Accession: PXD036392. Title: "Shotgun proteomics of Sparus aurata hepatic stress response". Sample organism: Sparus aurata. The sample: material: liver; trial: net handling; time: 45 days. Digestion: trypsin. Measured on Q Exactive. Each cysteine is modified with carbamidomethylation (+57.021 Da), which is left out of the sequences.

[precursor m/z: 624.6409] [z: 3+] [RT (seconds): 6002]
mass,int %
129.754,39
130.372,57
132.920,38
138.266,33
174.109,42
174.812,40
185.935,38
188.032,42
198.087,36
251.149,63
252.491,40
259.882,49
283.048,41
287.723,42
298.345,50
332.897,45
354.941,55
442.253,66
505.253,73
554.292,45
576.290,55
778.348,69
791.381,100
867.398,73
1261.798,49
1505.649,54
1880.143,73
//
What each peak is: 505.253 = y4, 576.290 = y5, 791.381 = y7, 251.149 = b2, 867.398 = b7, 778.348 = b6-H2O
Top hit: HLEWETALTNTAGCLR
Estimated confidence: probable
Formula: C80H126N24O26S; Precursor mass error: +0.7 ppm; Share of listed intensity explained: 31%; Backbone bonds with an ion: 5 of 15; Source protein: Catenin delta 1 (CTNND1, A0A671YTA6); Position in protein: 461-476; Species: Sparus aurata